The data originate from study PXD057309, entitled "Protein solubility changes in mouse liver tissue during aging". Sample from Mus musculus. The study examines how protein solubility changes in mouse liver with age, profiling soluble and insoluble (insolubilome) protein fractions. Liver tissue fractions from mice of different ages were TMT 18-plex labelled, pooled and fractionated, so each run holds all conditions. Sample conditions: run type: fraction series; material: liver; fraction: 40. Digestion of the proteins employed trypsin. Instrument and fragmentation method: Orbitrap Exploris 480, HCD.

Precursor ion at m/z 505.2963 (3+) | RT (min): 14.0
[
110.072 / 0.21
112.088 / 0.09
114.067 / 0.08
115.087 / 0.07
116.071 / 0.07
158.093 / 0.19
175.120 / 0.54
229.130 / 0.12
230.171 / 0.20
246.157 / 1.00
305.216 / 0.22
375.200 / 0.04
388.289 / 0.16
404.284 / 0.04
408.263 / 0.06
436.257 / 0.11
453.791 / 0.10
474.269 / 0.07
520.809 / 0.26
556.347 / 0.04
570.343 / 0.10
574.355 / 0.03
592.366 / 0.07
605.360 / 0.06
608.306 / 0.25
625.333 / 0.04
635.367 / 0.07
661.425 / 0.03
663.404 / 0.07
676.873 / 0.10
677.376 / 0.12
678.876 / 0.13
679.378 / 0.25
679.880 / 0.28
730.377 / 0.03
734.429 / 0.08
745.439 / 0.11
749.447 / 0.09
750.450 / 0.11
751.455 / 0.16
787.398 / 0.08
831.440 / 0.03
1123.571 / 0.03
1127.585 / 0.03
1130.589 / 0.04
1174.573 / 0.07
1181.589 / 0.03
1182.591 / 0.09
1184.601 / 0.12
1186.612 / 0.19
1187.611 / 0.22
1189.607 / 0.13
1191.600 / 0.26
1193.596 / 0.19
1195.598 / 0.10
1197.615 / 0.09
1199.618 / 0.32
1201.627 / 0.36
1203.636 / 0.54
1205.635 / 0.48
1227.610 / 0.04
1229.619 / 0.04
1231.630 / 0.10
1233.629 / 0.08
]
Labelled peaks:
y1 +R 175.120
y2 +A 246.157
y3 +E 375.200
y4 +V 474.269
y5²⁺ +K(+304.21) 453.791
b1 +(+304.21)-M 436.257
b3 +GD 608.306
b4²⁺ +K(+304.21) 520.809
b5²⁺ +V 570.343
y1-NH3 158.093
y2-NH3 229.130
a1 408.263
internal GDK(+304.21) 605.360
internal K(+304.21)VE 661.425
Imm-R-NH3 112.088
tag ion 305.216
Sequence: (+304.21)-MGDK(+304.21)VEAR
How sure: 0.99
Elemental formula: C52[13C]14H114N14[15N]4O19S
Mass error: +6.0 ppm
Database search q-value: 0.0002